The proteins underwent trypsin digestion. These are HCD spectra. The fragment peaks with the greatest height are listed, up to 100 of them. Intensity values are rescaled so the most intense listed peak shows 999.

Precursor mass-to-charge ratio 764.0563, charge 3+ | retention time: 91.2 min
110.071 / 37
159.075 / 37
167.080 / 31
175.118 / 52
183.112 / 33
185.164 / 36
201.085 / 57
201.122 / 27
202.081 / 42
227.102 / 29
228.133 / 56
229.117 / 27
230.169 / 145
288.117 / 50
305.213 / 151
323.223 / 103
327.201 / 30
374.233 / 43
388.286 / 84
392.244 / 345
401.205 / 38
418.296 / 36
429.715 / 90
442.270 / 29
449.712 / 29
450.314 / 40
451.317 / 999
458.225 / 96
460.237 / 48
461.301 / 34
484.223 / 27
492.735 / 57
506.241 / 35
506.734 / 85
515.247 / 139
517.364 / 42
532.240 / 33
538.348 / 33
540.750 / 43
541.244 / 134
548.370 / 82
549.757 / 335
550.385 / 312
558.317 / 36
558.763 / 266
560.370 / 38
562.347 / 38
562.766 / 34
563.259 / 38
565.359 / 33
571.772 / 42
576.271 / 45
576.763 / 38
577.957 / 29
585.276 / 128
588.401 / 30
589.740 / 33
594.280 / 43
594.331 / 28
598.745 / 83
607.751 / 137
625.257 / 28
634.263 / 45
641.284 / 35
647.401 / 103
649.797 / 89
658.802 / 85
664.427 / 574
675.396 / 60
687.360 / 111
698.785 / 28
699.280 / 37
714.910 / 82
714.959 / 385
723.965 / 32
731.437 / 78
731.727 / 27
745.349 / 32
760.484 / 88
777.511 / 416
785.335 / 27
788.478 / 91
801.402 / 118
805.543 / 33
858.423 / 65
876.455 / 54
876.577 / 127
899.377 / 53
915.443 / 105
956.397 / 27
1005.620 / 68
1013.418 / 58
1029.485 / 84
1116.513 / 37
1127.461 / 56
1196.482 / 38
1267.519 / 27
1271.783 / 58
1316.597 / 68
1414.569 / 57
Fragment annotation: y1 (451.317), y3 (664.427), y4 (777.511), b1 (392.244), y2 (550.385), cleaved tag (305.213), y5 (876.577), b5-98 (801.402), b4-98 (687.360), b7-98 (915.443), y3-17 (647.401), y4-17 (760.484), b8-98 (1029.485), y6 (1005.620), b11-98 (1316.597), b6-98 (858.423), b7 (1013.418), internal AE (201.085), b11 (1414.569), internal LN (228.133), b8 (1127.461), b5 (899.377), internal SAE (288.117), internal NS (202.081), b9-18 (1196.482), b9-98 (1116.513), internal SA (159.075), b3-98 (558.317), a2 (461.301), internal VLN (327.201), internal EV (229.117), b6 (956.397), b4 (785.335), internal EV-28 (201.122), b10-18 (1267.519)
Peptide: [TMTpro]-SPS[Phospho]ENGGNSAEVLNVK[TMTpro], probability 0.75; [TMTpro]-S[Phospho]PSENGGNSAEVLNVK[TMTpro], probability 0.20
Precursor neutral mass: 2289.147 Da